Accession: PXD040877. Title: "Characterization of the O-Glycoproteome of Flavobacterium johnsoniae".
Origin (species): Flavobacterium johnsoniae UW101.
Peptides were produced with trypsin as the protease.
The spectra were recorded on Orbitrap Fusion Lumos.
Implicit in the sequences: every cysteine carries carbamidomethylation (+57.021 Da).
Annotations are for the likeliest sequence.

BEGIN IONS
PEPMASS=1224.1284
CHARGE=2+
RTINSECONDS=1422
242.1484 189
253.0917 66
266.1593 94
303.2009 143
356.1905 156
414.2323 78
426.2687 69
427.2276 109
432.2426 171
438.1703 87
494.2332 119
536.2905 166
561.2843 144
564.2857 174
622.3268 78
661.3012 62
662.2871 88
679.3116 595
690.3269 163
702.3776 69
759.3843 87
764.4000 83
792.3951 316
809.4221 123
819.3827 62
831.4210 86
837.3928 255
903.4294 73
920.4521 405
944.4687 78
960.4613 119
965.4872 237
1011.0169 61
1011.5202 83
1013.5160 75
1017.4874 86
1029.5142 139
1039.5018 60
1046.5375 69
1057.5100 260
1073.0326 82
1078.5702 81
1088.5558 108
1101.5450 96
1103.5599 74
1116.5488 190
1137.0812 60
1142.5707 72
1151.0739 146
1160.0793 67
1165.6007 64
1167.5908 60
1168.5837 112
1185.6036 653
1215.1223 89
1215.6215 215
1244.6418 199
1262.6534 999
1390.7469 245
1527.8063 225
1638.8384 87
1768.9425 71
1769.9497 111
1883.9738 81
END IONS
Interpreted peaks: 242.1484 (b2+) | 253.0917 (int HD) | 266.1593 (int HK) | 303.2009 (y3+) | 356.1905 (b3+) | 414.2323 (y4-H2O+) | 426.2687 (int KPSI) | 427.2276 (b4+) | 432.2426 (y4+) | 438.1703 (int NAHD) | 494.2332 (int HDLQ) | 536.2905 (a5+) | 561.2843 (y5+) | 564.2857 (b5+) | 661.3012 (b6-H2O+) | 662.2871 (b6-NH3+) | 679.3116 (b6+) | 690.3269 (y6+) | 702.3776 (int PSIKFE) | 764.4000 (y13++) | 792.3951 (b7+) | 819.3827 (y7-H2O+) | 837.3928 (y7+) | 903.4294 (b8-NH3+) | 920.4521 (b8+) | 965.4872 (y8+) | 1011.0169 (y17++) | 1011.5202 (y17++ M+1) | 1029.5142 (a9+) | 1039.5018 (b9-H2O+) | 1046.5375 (y18++) | 1057.5100 (b9+) | 1073.0326 (b18++) | 1078.5702 (y9+) | 1101.5450 (b19++) | 1103.5599 (y19++) | 1142.5707 (b20-NH3++) | 1151.0739 (b20++) | 1165.6007 (y10+) | 1167.5908 (y20++) | 1168.5837 (b10-NH3+) | 1185.6036 (b10+) | 1215.1223 (precursor-H2O++) | 1215.6215 (precursor-NH3++) | 1244.6418 (y11-H2O+) | 1262.6534 (y11+) | 1390.7469 (y12+) | 1527.8063 (y13+) | 1638.8384 (y14-NH3+) | 1768.9425 (y15+) | 1769.9497 (y15+ M+1) | 1883.9738 (y16+)
Putative peptide: IQNAHDLQHKPSIKFEEEGVK
How sure: secure
Modifications: none; Theoretical neutral mass: 2446.2605 Da; Error: -7.4 ppm; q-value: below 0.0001; Protein: Cytochrome C oxidase Cbb3 (Fjoh_2540, A5FGU4); Neutral mass: 2446.242 Da; Residues whose order the peaks leave open: none